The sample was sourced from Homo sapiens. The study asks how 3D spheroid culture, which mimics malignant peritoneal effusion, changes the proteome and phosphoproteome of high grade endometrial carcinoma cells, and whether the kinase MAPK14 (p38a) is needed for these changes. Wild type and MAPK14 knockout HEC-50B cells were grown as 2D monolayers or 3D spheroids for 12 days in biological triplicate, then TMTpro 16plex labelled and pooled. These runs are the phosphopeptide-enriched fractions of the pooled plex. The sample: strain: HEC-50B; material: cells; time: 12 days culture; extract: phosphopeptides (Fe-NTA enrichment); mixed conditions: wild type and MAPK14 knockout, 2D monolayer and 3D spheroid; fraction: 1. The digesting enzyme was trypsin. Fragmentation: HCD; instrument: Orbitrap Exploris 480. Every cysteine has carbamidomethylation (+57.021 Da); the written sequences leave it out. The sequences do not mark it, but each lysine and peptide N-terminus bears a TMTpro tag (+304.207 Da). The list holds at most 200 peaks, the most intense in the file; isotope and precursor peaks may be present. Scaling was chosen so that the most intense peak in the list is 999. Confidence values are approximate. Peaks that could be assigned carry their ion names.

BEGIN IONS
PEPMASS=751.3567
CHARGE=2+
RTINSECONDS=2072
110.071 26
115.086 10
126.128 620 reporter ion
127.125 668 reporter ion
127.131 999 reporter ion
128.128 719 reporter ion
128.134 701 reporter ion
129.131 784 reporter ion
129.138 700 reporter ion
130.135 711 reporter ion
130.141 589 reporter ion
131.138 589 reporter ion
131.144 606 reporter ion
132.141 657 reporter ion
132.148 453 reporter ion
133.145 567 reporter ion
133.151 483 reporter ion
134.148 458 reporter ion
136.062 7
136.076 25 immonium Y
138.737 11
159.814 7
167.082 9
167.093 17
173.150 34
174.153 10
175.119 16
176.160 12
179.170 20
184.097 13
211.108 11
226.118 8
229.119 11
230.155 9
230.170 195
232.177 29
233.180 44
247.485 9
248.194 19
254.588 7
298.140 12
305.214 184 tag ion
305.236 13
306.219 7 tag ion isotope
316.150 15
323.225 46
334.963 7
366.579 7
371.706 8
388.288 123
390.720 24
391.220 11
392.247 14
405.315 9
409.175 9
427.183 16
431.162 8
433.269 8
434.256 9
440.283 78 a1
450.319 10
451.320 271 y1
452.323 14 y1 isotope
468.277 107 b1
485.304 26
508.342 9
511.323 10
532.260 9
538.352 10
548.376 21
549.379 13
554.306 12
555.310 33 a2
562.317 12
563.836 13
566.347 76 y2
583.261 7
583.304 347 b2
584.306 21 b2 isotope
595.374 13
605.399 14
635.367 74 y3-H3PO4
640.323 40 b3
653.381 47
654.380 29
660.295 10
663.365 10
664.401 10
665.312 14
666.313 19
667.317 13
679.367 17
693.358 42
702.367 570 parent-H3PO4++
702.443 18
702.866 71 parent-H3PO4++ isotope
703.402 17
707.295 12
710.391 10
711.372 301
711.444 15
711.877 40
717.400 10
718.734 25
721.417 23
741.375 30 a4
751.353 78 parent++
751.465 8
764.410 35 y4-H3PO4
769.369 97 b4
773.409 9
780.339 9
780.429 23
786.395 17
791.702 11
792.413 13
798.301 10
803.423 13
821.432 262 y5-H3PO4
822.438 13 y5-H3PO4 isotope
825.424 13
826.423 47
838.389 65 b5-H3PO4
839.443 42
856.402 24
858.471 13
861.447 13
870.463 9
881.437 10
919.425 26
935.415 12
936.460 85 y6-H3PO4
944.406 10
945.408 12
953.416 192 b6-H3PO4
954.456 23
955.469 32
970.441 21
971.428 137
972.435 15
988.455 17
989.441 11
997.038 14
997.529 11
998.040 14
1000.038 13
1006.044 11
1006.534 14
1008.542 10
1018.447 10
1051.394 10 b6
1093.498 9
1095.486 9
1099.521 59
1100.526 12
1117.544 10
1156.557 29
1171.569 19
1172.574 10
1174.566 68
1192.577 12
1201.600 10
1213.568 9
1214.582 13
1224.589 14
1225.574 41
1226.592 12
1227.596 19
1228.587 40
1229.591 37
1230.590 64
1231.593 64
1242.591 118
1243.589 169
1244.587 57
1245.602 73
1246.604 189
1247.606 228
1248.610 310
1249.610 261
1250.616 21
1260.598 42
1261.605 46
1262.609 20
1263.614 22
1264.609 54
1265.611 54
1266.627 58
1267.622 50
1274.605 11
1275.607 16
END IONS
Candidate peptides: {"YDGES[Phospho]DK": "99%"}
PTMs: phosphorylation on S5
Molecular formula: C49[13C]14H99N10[15N]4O25P
Calculated mass: 1500.6995 Da
Precursor error: -0.4 ppm
Explained intensity: 73%
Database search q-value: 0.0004
Source protein: Calmodulin-regulated spectrin-associated protein 2 (CAMSAP2, Q08AD1)
Species: Homo sapiens
Neutral mass: 1500.699 Da